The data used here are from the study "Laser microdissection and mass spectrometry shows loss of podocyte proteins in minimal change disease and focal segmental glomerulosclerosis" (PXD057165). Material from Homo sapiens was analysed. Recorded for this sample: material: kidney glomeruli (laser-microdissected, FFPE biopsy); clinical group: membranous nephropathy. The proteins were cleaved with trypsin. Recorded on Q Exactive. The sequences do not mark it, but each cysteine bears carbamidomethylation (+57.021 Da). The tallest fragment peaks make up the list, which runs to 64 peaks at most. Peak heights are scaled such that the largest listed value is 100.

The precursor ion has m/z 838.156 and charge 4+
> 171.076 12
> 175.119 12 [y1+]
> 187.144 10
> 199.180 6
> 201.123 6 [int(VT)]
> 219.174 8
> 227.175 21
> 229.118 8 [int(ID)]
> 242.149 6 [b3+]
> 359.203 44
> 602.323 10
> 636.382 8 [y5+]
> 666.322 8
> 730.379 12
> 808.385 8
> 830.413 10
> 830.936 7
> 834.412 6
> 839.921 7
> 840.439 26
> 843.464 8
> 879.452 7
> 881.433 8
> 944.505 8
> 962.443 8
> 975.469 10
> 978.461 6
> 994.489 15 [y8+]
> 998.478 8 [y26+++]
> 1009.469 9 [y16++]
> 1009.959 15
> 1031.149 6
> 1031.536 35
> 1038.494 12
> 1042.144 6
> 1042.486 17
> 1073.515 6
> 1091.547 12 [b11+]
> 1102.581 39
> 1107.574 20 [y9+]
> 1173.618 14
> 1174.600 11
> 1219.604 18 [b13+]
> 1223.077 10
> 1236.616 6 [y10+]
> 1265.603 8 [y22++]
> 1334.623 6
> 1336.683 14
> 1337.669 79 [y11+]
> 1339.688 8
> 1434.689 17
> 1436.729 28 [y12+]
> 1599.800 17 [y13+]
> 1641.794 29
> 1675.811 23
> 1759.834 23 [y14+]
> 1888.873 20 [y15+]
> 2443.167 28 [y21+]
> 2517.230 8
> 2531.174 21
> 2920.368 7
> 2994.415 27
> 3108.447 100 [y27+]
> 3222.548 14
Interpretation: GAIDAK[+27.9949]VHSPSGALEECYVTEIDQDKYAVR
Confidence: 90%
Alternatives: none
Mods: formylation on K6
Formula: C144H225N39O51S
Calculated mass: 3348.5932 Da
Intensity explained: 42%
Bonds covered: 17 of 29